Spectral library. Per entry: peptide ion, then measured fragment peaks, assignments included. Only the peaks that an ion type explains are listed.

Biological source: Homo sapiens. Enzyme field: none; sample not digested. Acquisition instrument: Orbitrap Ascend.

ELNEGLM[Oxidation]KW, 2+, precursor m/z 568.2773
159.092 23 Imm-W
205.098 19 y1
215.139 100 a2
225.124 19 b2-H2O
226.083 15 internal NE-H2O
243.134 14 b2
244.093 26 internal NE
276.138 35 internal M[Oxidation]K
301.115 10 internal NEG
333.192 33 y2
339.166 43 b3-H2O
446.241 7 internal GLM[Oxidation]K
447.211 9 y7++
480.228 33 y3
525.230 14 b5-H2O
586.333 20 y5-CH4SO
650.334 93 y5
715.378 11 y6-CH4SO
761.360 10 y6-H2O
779.382 31 y6
829.419 17 y7-CH4SO
876.389 12 y7-NH3
893.417 72 y7
Reliability: 99%

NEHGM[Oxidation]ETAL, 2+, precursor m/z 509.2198
110.071 12 Imm-H
132.102 22 y1
203.139 19 y2
213.087 4 internal ET-H2O
231.098 4 internal ET
244.093 3 b2
363.142 4 b3-H2O
381.152 9 b3
438.175 5 b4
443.673 7 b8++
471.166 6 internal EHGM[Oxidation]
585.209 15 b5
650.253 6 b6-CH4SO
686.256 5 a6
714.251 25 b6
751.305 5 b7-CH4SO
797.289 100 b7-H2O
815.299 55 b7
822.337 7 b8-CH4SO
858.343 5 a8
868.328 61 b8-H2O
886.335 51 b8
Reliability: 99%